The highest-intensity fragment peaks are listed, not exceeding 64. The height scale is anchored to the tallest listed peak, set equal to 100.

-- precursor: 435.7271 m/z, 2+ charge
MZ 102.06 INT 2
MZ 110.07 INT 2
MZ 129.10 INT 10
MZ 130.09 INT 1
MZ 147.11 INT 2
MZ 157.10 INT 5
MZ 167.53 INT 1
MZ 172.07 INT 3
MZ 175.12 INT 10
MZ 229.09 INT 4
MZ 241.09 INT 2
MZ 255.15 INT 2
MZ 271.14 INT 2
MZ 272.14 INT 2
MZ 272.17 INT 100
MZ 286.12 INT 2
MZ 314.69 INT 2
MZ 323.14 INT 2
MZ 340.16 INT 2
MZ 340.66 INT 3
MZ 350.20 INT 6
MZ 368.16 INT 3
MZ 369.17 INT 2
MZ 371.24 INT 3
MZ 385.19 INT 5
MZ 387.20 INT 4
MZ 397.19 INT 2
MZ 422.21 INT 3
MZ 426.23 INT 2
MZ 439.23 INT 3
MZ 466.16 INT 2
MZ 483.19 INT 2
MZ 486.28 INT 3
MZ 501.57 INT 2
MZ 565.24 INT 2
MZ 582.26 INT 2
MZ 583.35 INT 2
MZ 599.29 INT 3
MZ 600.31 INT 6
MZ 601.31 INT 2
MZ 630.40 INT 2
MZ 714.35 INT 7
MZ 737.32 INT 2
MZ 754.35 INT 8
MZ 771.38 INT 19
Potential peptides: {"VGNNVDPR": "confident"}
Elemental formula: C35H59N13O13; Precursor error: +4.7 ppm; Bonds covered: 7 of 7; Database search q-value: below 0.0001
Fragment annotation:
* 129.10 = a2
* 157.10 = b2
* 172.07 = int GN
* 175.12 = y1
* 229.09 = int NN
* 255.15 = y2-NH3
* 271.14 = b3
* 272.17 = y2
* 286.12 = int GNN
* 368.16 = b4-NH3
* 385.19 = b4
* 387.20 = y3
* 486.28 = y4
* 582.26 = b6-NH3
* 599.29 = b6
* 600.31 = y5
* 714.35 = y6
* 754.35 = y7-NH3
* 771.38 = y7

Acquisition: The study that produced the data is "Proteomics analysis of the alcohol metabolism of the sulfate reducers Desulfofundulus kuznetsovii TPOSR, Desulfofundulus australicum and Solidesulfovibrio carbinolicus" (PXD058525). Experimental condition: material: cells; genotype: wild type; treatment: electron donor: ethanol; dose: 20 mM; medium: sulfate basal medium with cobalt and vitamin B12; time: mid-exponential phase. Protein cleavage by trypsin. Note that the data were acquired on Orbitrap Exploris 480 with HCD fragmentation.